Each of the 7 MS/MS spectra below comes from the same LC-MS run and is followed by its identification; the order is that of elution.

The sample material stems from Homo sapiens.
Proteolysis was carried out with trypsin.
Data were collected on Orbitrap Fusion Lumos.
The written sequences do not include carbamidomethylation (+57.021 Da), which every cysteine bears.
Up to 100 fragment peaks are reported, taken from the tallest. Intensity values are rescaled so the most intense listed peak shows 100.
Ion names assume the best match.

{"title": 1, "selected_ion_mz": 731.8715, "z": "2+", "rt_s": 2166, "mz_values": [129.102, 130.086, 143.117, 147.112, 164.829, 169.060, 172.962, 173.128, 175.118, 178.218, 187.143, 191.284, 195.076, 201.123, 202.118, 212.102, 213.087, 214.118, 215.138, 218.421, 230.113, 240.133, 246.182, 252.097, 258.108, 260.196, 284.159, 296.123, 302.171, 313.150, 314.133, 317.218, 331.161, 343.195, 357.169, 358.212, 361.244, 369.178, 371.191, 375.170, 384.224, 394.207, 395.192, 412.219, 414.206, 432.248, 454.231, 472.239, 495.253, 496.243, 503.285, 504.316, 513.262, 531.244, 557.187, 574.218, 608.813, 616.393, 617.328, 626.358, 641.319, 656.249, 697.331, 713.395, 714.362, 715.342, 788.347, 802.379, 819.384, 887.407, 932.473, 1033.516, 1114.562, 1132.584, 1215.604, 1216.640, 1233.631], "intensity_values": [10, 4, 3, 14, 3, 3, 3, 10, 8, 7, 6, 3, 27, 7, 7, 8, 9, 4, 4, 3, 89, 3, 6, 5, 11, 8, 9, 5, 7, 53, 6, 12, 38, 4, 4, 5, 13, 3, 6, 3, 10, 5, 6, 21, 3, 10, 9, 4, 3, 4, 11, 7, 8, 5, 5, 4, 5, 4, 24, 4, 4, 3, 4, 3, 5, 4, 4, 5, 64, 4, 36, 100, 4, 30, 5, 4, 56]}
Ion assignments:
y1-H2O	129.102
y1-NH3	130.086
y1	147.112
int(TV-CO)	173.128
int(TI-CO)	187.143
int(TV)	201.123
a2	202.118
b2-H2O	212.102
b2-NH3	213.087
int(TI)	215.138
b2	230.113
y2	246.182
int(AN[Deamidated]A)	258.108
int(TVT-H2O)	284.159
int(TVT)	302.171
b3-H2O	313.150
b3-NH3	314.133
y3	317.218
b3	331.161
b4-H2O	412.219
y4	432.248
y5	503.285
b5-H2O	513.262
y12-NH3²⁺	608.813
y6	617.328
b6-H2O	626.358
b7-NH3	714.362
y8	819.384
y9	932.473
y10	1033.516
y11-H2O	1114.562
y11	1132.584
y12	1233.631
Candidate: TQTVTISDNAN[Deamidated]AVK (firm, 98%)
Share of listed intensity explained: 75%; Bond coverage: 11 of 13; Species: Homo sapiens

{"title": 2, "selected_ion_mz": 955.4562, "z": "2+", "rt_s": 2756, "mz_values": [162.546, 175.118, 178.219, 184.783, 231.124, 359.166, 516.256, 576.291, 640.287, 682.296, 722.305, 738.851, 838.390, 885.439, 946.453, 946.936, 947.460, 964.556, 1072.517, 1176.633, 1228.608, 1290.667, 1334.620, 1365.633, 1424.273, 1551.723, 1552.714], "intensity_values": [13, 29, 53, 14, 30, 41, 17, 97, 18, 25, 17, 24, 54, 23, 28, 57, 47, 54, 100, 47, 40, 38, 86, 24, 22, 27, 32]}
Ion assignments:
y1	175.118
b3	359.166
y6	576.291
b6-NH3	722.305
b14²⁺	738.851
b7	838.390
precursor-H2O²⁺	946.453
precursor-NH3²⁺	946.936
y11	1072.517
y13	1228.608
b12	1334.620
Candidate: SRDWHGVPGQVDAAMAGR (good, 90%)
Share of listed intensity explained: 54%; Bond coverage: 6 of 17; Species: Homo sapiens; Termini: one end was not made by the enzyme

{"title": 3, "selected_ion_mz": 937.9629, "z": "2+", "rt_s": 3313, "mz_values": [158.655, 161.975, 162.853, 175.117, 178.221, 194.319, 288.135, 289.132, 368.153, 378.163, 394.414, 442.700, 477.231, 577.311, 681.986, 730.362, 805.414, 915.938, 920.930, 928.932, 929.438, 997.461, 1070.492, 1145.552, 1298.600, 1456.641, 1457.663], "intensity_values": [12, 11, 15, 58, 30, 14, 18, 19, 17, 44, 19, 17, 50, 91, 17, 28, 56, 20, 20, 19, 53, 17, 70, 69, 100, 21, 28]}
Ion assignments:
y1	175.117
b3	288.135
y2-NH3	289.132
y5	577.311
b7	730.362
y7	805.414
precursor-NH3²⁺	929.438
b10	1070.492
y10	1145.552
b12	1298.600
Candidate: VMGATNRPQDLDSAIMR (good, 90%)
Share of listed intensity explained: 60%; Bond coverage: 5 of 16; Species: Homo sapiens; Termini: one end was not made by the enzyme

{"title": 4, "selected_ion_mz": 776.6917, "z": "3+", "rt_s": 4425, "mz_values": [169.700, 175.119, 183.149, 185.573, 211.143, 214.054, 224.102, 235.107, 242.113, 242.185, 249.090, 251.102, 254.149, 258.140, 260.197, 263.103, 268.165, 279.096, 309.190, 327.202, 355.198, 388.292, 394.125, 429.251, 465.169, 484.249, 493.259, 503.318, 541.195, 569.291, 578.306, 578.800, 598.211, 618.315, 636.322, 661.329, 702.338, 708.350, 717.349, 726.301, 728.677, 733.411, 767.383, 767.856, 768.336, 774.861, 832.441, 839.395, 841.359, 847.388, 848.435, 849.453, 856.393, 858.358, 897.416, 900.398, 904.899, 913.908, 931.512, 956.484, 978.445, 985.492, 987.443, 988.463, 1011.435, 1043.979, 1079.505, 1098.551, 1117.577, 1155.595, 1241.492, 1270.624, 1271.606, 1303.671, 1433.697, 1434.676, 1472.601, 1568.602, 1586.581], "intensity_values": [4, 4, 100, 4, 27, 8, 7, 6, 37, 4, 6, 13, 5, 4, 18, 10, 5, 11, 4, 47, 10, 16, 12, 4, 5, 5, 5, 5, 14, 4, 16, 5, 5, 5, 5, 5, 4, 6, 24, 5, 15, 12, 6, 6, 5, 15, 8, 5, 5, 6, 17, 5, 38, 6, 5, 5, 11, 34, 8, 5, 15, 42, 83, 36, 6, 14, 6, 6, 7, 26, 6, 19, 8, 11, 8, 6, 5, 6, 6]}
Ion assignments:
int(PI-CO)	183.149
int(PI)	211.143
b3-H2O	224.102
int(FD-CO)	235.107
b3	242.113
y2-H2O	242.185
int(DY-CO)	251.102
y2	260.197
int(FD)	263.103
int(GPI)	268.165
int(DY)	279.096
a4	327.202
b4	355.198
y3	388.292
int(DYD)	394.125
b5-H2O	484.249
y4	503.318
int(FDYD)	541.195
y10-H2O²⁺	569.291
y10²⁺	578.306
y12-H2O²⁺	708.350
y12²⁺	717.349
y18³⁺	728.677
y6	733.411
y13²⁺	774.861
y14-H2O²⁺	847.388
y7	848.435
y14²⁺	856.393
y15-H2O²⁺	904.899
y15²⁺	913.908
y16-H2O²⁺	978.445
y8	985.492
y16²⁺	987.443
y17²⁺	1043.979
y10	1155.595
y11	1270.624
y12	1433.697
Candidate: SGPIFDYDYDGLHDTEDKIK (firm, 99%)
Share of listed intensity explained: 74%; Bond coverage: 15 of 19; Species: Homo sapiens; Termini: one end was not made by the enzyme

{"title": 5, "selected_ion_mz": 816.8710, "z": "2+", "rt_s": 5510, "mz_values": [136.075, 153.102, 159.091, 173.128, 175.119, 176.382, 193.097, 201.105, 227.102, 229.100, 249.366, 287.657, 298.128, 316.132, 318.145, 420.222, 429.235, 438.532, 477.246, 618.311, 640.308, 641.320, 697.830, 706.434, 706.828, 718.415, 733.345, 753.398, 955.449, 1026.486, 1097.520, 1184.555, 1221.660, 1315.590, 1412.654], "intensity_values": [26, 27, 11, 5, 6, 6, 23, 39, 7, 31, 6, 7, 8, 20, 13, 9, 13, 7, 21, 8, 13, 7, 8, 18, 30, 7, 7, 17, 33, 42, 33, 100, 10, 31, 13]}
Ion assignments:
imm Y	136.075
imm W	159.091
a2	193.097
int(PM-CO)	201.105
int(PM)	229.100
int(PMS)	316.132
b3	318.145
y3	420.222
y4	477.246
y5	640.308
y13-H2O²⁺	697.830
y13²⁺	706.828
y6	753.398
y8	955.449
y9	1026.486
y10	1097.520
y11	1184.555
y12	1315.590
y13	1412.654
Candidate: GYPMSAASDLYGSWK (firm, 99%)
Share of listed intensity explained: 78%; Bond coverage: 10 of 14; Species: Homo sapiens; Termini: one end was not made by the enzyme

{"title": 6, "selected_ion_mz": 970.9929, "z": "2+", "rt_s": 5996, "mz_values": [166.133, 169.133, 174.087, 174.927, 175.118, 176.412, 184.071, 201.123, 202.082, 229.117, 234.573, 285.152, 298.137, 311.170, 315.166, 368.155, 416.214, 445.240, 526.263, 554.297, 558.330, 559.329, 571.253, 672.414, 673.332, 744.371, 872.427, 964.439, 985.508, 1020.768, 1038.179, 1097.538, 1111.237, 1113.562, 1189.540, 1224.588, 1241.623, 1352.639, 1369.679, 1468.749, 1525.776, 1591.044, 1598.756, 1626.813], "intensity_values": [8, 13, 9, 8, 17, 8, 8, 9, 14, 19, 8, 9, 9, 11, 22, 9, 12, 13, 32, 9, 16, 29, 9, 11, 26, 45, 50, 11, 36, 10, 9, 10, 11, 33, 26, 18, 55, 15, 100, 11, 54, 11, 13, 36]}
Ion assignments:
a2	174.087
y1	175.118
b2-H2O	184.071
int(SL)	201.123
b2	202.082
b3-NH3	298.137
b3	315.166
b4	416.214
y4	526.263
b6-H2O	554.297
y5	673.332
y6	744.371
y7	872.427
y8	985.508
y9	1113.562
y10-NH3	1224.588
y10	1241.623
y11-NH3	1352.639
y11	1369.679
y12	1468.749
y13	1525.776
y14	1626.813
Candidate: NSLTGVQQQLQAFSTYR (firm, 99%)
Share of listed intensity explained: 70%; Bond coverage: 13 of 16; Species: Homo sapiens; Termini: one end was not made by the enzyme

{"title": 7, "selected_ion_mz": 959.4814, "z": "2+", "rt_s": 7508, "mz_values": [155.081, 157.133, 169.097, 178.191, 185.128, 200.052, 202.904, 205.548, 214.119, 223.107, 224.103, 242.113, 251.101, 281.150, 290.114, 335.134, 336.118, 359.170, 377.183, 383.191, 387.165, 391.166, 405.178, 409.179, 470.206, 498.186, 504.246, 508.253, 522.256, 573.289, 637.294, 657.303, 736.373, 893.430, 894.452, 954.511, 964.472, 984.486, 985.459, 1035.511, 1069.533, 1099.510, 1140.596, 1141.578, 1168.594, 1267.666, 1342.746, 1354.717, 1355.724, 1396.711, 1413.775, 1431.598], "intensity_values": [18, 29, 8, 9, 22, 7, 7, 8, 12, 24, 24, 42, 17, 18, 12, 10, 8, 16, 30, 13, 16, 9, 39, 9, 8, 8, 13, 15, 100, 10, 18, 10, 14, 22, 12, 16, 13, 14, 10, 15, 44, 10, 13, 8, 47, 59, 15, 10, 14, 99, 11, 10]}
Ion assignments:
int(PG)	155.081
a2	157.133
b2	185.128
int(SY-CO)	223.107
int(PGS-H2O)	224.103
int(PGS)	242.113
int(SY)	251.101
y2	281.150
int(VEPG)	383.191
int(PGSY)	405.178
y5-H2O	504.246
y5	522.256
b9	954.511
y9	964.472
b10	1069.533
b11	1168.594
b12	1267.666
b13	1396.711
Candidate: AIIDTFVGHDVVEPGSYV (good, 90%)
Share of listed intensity explained: 61%; Bond coverage: 7 of 17; Species: Homo sapiens; Termini: one end was not made by the enzyme